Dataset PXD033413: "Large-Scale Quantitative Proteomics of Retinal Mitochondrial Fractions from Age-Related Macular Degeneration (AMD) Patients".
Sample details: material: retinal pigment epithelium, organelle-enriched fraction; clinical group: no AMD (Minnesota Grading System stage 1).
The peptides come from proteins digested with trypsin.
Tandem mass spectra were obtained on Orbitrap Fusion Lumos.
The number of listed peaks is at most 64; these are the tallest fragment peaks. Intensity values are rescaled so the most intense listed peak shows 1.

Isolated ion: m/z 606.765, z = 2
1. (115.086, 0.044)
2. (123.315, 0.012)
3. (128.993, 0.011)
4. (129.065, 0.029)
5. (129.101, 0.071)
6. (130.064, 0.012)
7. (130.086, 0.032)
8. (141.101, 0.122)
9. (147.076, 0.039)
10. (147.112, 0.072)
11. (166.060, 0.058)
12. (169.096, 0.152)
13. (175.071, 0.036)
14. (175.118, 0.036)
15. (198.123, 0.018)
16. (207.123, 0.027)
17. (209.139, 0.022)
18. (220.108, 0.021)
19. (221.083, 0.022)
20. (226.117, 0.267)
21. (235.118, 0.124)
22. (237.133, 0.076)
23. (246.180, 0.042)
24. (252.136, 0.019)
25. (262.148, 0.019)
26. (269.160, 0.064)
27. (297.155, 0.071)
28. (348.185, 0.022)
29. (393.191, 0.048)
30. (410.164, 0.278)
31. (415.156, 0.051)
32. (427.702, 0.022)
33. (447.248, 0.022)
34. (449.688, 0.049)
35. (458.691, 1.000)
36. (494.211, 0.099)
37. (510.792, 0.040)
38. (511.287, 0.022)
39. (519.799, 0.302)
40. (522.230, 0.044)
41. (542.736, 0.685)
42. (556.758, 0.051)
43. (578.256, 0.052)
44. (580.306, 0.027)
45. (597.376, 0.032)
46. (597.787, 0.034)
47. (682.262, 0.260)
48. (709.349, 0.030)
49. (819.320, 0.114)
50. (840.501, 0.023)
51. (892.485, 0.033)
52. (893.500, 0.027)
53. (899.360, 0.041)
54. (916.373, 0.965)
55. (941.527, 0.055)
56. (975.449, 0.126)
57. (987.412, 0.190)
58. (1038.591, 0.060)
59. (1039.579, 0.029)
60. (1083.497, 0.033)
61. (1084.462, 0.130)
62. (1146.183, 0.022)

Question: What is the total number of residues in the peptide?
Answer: The peptide is 11 residues long.

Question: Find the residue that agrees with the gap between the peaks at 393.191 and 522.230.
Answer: For a gap of 129.039, the match is glutamate (E), with residue mass 129.043.

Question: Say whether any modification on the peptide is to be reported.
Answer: Yes. Mods: carbamidomethylation on C7.

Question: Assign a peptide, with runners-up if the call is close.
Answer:
- GAPAPHC[+57.0215]EMSR, 99%

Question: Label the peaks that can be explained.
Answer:
129.07  b2
141.10  int(AP-28)
169.10  int(AP)
175.12  y1
198.12  a3
207.12  int(PH-28)
226.12  b3
235.12  int(PH)
262.15  y2
269.16  a4
297.16  b4
393.19  y3
410.16  y6^2
449.69  y7-18^2
458.69  y7^2
494.21  y8^2
522.23  y4
542.74  y9^2
578.26  y10^2
682.26  y5
819.32  y6
916.37  y7
987.41  y8
1084.46  y9

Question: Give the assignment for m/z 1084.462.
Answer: mz=1084.462; ion=y9; description=the last 9 residues (PAPHCEMSR), charge 1+

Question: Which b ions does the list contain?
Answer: b2, b3 and b4.